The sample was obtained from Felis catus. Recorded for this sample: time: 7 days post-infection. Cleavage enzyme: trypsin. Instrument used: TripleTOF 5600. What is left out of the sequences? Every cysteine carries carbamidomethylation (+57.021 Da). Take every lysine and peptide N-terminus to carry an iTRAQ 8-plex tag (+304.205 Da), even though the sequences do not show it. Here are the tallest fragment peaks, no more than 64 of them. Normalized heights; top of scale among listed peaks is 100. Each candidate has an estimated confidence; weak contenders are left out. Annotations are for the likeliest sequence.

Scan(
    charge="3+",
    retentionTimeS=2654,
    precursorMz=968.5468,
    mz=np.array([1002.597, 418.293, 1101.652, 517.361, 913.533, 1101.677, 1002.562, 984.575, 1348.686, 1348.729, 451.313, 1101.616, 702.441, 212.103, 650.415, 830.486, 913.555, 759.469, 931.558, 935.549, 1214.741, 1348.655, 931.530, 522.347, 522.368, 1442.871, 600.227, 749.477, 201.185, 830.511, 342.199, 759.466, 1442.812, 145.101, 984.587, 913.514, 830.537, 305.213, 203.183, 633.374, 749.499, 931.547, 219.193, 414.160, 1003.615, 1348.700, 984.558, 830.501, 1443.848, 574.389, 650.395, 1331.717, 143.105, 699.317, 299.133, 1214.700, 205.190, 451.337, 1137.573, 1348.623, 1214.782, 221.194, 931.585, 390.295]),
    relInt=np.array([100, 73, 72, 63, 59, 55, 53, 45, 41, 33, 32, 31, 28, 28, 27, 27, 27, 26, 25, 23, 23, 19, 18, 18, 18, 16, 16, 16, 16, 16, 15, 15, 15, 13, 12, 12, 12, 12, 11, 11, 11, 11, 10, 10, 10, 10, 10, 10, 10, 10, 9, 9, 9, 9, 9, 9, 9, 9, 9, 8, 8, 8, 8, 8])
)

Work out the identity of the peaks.
int(PN) (212.10), int(PNS) (299.13), tag ion (305.21), int(LLD) (342.20), a1 (390.30), int(PNSD) (414.16), b1 (418.29), y1 (451.31), b2 (517.36), y2 (522.35), b3 (574.39), int(PNSDGE) (600.23), y3 (650.42), b4 (702.44), y4 (749.48), b5 (759.47), b6 (830.50), b7-H2O (913.53), b7 (931.55), y6 (935.55), b8-H2O (984.58), b8 (1002.60), y19^2 (1101.62), b9 (1101.65), b10 (1214.74), y10 (1348.70), b12 (1442.87)

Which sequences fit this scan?
LVGQGATAVLLDLPNSDGEVQAK
Posterior probability: 99%

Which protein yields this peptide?
Ketoreductase domain-containing protein (HSD17B10, A0ABI7W894), residues 30 to 52.

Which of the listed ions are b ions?
b1, b2, b3, b4, b5, b6, b7, b8, b9, b10 and b12.